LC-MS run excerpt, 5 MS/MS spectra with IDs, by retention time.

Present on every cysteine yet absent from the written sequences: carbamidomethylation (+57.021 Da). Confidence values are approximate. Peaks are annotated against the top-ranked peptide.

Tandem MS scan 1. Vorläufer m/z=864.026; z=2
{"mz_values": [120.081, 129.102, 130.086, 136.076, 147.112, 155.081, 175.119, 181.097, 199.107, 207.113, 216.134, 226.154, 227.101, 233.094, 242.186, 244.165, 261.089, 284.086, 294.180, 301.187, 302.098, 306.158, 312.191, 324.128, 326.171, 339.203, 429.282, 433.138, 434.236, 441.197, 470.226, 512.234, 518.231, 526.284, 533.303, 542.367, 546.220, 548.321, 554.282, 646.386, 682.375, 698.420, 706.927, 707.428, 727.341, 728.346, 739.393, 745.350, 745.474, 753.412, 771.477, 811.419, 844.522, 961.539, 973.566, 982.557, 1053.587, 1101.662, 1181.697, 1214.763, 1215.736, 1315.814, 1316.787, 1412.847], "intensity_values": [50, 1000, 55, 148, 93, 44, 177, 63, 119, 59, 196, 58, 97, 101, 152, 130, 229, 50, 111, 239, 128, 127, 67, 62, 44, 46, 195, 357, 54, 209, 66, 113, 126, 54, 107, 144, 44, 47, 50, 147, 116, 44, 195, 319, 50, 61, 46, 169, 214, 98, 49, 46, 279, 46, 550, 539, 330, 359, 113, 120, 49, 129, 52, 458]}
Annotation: 175.119: y1, 294.180: int. PTL-H2O, 312.191: int. PTL, 434.236: y4, 533.303: y5, 646.386: y6, 698.420: y13-NH3^2, 706.927: y13^2, 707.428: y13^2 13C, 844.522: y8, 973.566: y9, 1101.662: y10, 1412.847: y13
Matches:
- VSKPTLKEVVIVSATR - 0.99
Calculated monoisotopic mass: 1726.0353 Da
Protein: Acetyl-CoA acetyltransferase, mitochondrial (ACAT1, P24752)
Looks chimeric with: MEGDLKAPEVDIKGPK (2+, m/z 863.96): 147.112: y1, 244.165: y2, 261.089: b2, 301.187: y3, 429.282: y4, 433.138: b4, 542.367: y5, 546.220: b5, 745.350: b7, 982.557: y9, 1053.587: y10

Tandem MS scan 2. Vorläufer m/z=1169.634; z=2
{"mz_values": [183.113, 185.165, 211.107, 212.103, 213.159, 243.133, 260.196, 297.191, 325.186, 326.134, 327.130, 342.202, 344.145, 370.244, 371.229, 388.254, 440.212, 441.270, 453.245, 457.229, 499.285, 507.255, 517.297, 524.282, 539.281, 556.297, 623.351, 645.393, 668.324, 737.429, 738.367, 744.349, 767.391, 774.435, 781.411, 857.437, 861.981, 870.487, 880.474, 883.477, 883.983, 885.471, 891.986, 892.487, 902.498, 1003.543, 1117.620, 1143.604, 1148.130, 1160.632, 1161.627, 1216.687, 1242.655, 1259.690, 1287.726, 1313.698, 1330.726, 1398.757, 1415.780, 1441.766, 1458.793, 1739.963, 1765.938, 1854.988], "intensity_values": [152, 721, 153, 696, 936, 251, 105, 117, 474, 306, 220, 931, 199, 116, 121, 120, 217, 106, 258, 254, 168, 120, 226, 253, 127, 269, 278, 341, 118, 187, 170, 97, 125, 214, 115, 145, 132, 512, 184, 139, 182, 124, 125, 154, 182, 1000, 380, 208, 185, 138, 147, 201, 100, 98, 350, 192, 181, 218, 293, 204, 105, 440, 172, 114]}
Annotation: 185.165: a2, 212.103: int. PN, 213.159: b2, 243.133: int. LE, 260.196: y2, 325.186: int. PNI, 326.134: int. EVD-H2O, 327.130: int. DPN, 342.202: b3, 344.145: int. EVD, 370.244: y3-H2O, 371.229: y3-NH3, 388.254: y3, 440.212: int. DPNI, 441.270: b4, 453.245: int. PNIQ, 457.229: int. LEVD, 499.285: y4-H2O, 517.297: y4, 524.282: int. PNIQA, 556.297: b5, 623.351: int. PNIQAV, 645.393: y5, 767.391: b7, 774.435: y6, 880.474: b8, 883.477: y15-NH3^2, 883.983: y15-NH3^2 13C, 885.471: y7-NH3, 891.986: y15^2, 892.487: y15^2 13C, 902.498: y7, 1003.543: y8, 1143.604: y9-NH3, 1160.632: y9, 1161.627: y9 13C, 1242.655: y10-NH3, 1259.690: y10, 1313.698: y11-NH3, 1330.726: y11, 1441.766: y12-NH3, 1458.793: y12, 1765.938: y15-NH3
Matches:
- VLEVDPNIQAVR[+0.9840]TQEKEQIK - 0.98
Calculated monoisotopic mass: 2337.2540 Da
Protein: Keratin, type II cytoskeletal 8 (KRT8, P05787)

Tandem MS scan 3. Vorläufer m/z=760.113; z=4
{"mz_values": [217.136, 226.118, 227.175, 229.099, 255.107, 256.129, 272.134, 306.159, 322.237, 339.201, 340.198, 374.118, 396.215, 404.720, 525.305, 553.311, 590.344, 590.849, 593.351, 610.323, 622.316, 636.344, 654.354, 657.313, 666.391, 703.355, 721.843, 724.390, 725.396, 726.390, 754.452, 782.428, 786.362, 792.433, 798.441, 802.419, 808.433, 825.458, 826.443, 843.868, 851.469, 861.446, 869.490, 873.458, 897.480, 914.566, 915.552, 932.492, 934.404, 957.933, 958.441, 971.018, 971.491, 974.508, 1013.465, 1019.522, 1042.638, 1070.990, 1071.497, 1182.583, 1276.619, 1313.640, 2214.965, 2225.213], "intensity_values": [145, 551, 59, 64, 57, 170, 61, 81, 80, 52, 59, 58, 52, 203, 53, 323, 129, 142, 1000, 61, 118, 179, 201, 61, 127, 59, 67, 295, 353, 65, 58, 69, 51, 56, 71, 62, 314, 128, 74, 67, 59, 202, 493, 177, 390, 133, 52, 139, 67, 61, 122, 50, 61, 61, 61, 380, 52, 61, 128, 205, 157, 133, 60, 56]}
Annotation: 226.118: int. PQ, 229.099: int. MP, 255.107: b2-NH3, 272.134: b2, 306.159: int. PAH, 339.201: int. PQL, 374.118: int. DEE, 404.720: b8-H2O^2, 553.311: b5, 593.351: y5, 636.344: b6-H2O, 654.354: b6, 657.313: y11^2, 721.843: y12^2, 724.390: y6, 725.396: b7, 786.362: y13^2, 808.433: b8-H2O, 826.443: b8, 843.868: y14^2, 861.446: y7, 869.490: a9, 897.480: b9, 932.492: y8, 957.933: y16^2, 958.441: y16^2 13C, 1019.522: y9, 1182.583: y10, 1313.640: y11
Matches:
- DRAPLTATAPQLDDEEMYSAHMPAHLR isolated at M+1 - 0.90
Calculated monoisotopic mass: 3035.4229 Da
Protein: Marginal zone B- and B1-cell-specific protein (MZB1, Q8WU39)

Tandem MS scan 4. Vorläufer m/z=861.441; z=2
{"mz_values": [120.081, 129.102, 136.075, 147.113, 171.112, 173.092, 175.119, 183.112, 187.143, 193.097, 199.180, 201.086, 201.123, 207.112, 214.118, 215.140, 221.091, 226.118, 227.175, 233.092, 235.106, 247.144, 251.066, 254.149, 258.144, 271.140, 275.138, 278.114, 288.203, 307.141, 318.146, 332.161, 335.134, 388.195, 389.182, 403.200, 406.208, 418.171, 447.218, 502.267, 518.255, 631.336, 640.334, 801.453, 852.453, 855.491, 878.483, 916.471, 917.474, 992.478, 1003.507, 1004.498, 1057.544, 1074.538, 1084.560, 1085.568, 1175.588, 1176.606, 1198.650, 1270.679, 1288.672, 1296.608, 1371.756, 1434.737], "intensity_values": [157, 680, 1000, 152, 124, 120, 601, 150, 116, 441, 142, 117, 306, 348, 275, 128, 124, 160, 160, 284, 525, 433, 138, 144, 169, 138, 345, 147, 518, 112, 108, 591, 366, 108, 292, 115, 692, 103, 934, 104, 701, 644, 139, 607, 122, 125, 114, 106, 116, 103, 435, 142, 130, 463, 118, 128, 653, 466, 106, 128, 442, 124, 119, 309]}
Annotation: 129.102: y1-H2O, 136.075: immonium Y, 147.113: y1, 171.112: int. GL, 173.092: int. TA, 187.143: int. LT-CO, 193.097: a2, 199.180: int. LL-CO, 214.118: int. GGV, 215.140: int. LT, 221.091: b2, 227.175: int. LL, 258.144: y2-H2O, 278.114: b3, 307.141: a4, 335.134: b4, 447.218: y4, 518.255: y5, 631.336: y6, 801.453: y8, 916.471: y9, 917.474: y9 13C, 1003.507: y10, 1074.538: y11, 1175.588: y12, 1288.672: y13
Matches:
- GYGGVLTASDGLLAGNEK - 0.99
Calculated monoisotopic mass: 1720.8632 Da
Protein: Keratin, type I cytoskeletal 19 (KRT19, P08727)

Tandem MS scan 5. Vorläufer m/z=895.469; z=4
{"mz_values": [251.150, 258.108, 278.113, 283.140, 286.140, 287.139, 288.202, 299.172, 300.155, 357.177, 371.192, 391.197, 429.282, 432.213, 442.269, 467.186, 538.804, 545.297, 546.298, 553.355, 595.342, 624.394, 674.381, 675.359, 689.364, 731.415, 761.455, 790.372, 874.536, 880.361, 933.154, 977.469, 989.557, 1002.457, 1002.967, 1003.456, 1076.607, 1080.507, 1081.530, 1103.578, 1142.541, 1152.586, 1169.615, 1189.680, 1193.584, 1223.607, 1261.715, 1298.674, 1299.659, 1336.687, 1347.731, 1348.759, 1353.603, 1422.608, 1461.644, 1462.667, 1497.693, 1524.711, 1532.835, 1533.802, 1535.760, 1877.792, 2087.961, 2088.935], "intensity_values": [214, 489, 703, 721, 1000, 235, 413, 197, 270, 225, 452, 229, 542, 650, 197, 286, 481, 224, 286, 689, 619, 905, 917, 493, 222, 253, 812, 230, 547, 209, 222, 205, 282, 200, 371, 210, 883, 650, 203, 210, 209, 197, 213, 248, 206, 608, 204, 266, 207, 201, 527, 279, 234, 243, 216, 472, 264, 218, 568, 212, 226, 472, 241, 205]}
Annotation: 258.108: int. ADA, 283.140: int. PNA, 286.140: int. VAD, 288.202: y2, 299.172: int. NAL, 300.155: int. DAL, 357.177: int. VADA, 371.192: int. ADAL, 467.186: int. HVDD, 538.804: y9^2, 553.355: y4, 595.342: y10^2, 624.394: y5, 674.381: y12^2, 761.455: y6, 874.536: y7, 989.557: y8, 1076.607: y9, 1189.680: y10, 1347.731: y12
Matches:
- GKKVADALTNAVAHVDDMPNALSALSDLHAHKLR - 0.90
Calculated monoisotopic mass: 3577.8787 Da
Protein: Hemoglobin subunit alpha (HBA1, P69905)

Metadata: Biological source: Homo sapiens. Experimental condition: material: colon mucosa biopsy; clinical group: rheumatoid arthritis, gastrointestinal healthy; method: label-free LC-MS/MS, Q Exactive Plus, positive DDA. The experiment used HCD for fragmentation.